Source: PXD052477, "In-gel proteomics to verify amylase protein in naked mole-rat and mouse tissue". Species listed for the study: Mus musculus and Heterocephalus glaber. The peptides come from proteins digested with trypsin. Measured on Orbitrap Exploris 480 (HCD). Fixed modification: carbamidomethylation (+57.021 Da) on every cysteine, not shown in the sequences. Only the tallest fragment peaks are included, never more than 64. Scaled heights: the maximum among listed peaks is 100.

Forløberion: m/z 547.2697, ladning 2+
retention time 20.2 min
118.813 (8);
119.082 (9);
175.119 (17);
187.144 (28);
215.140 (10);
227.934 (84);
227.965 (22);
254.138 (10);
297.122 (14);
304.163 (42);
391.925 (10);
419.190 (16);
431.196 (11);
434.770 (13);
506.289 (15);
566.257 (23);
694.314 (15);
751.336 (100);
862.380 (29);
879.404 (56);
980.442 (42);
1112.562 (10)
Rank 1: ITQGQFDER (near certain)
Modified residues: none
Molecular formula: C46H72N14O17
Calculated monoisotopic mass: 1092.5200 Da
Precursor error: +4.4 ppm
Matched intensity: 67%
Source protein: Creatine kinase S-type, mitochondrial (Ckmt2, A0AAX6SPK7)
Protein positions: 181-189
Species: Heterocephalus glaber
Precursor neutral mass: 1092.525 Da
Order not shown by the fragments: none
Ions assigned:
175.119,y1+ +R
304.163,y2+ +E
419.190,y3+ +D
566.257,y4+ +F
694.314,y5+ +Q
751.336,y6+ +G
879.404,y7+ +Q
980.442,y8+ +T
215.140,b2+ +IT
862.380,y7-NH3+
431.196,y7-H2O++
187.144,a2+